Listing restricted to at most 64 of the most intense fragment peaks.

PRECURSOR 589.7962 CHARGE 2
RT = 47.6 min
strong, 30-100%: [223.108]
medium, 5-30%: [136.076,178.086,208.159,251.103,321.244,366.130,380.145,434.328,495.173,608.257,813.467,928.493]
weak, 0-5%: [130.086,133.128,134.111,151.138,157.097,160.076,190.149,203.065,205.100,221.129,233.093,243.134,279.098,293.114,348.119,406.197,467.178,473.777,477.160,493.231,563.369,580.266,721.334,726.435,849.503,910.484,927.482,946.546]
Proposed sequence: SYDSYEILGK(+4.03) 0.99
PTMs: a SILAC label on K10 | Elemental formula: C53H75[2H]4N11O19 | Precursor mass error: -2.2 ppm | Share of listed intensity explained: 88% | Bonds covered: 8 of 9 | Protein match: Small subunit processome component 20 homolog (UTP20, O75691) | Location: 1961-1970 | Measured neutral mass: 1177.578 Da | Order not shown by the fragments: S1-Y2
Interpreted peaks:
mz,ion
133.128,y1-H2O+
134.111,y1-NH3+
136.076,Imm-Y
151.138,y1+
190.149,y2-H2O+
203.065,int. DS
208.159,y2+
223.108,a2+
233.093,b2-H2O+
243.134,int. EI
251.103,b2+
279.098,int. YD
293.114,int. YE
321.244,y3+
348.119,b3-H2O+
366.130,b3+
380.145,int. SYE
406.197,int. YEI
434.328,y4+
493.231,int. SYEI
495.173,int. DSYE
563.369,y5+
726.435,y6+
813.467,y7+
910.484,y8-H2O+
928.493,y8+

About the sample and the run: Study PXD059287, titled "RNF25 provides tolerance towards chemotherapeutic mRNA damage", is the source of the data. The sample was prepared from Homo sapiens. The sample: strain: HAP1; material: cells; dose: 5 µM; time: 4 hours; extract: diGly (ubiquitin remnant) peptide enrichment. Protease: trypsin. MS instrument: Q Exactive Plus | fragmentation: HCD.